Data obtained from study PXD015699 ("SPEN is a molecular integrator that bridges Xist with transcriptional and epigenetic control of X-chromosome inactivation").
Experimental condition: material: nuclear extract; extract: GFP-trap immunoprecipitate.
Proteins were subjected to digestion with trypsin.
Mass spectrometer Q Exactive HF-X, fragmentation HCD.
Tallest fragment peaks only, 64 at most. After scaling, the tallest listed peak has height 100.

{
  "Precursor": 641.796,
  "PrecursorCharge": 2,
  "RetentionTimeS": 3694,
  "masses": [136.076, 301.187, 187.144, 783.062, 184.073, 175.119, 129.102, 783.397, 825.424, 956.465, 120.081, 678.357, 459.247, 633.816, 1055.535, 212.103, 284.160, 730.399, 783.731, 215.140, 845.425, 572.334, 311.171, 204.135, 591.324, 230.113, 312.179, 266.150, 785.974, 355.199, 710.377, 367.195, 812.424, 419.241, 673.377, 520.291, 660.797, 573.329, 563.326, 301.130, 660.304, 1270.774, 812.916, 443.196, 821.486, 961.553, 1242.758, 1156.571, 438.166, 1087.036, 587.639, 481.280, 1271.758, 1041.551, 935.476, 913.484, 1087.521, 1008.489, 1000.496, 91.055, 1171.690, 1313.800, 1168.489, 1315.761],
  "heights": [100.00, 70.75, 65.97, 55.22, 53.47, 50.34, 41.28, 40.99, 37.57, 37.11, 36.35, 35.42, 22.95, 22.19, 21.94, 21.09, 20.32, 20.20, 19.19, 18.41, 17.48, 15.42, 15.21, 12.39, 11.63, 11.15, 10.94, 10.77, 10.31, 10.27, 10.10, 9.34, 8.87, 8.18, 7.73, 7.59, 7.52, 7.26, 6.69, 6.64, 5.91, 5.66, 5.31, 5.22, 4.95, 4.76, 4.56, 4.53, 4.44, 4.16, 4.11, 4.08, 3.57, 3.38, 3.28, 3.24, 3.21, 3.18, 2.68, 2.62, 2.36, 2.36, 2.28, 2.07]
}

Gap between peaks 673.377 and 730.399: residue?
A residue mass of 57.021, that of glycine (G), matches the observed gap of 57.022.

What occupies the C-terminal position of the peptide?
R, that is, arginine.

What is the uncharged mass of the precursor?
It comes to 1281.577 Da, via (m/z − 1.00728) × 2.

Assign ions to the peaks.
120.081: imm. F, 136.076: imm. Y, 175.119: y1, 312.179: y2, 438.166: b3, 459.247: y3, 572.334: y4, 673.377: y5, 730.399: y6, 845.425: y7, 1008.489: y8

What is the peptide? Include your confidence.
(-17.03)-QYYDGTIFHR (prob. 99%)

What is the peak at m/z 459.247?
The peak at m/z 459.247 belongs to y3, i.e. the last 3 residues (FHR), charge 1+.

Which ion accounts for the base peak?
The ion imm. Y accounts for m/z 136.076: the immonium ion of tyrosine.

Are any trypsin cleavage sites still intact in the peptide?
Missed sites: 0.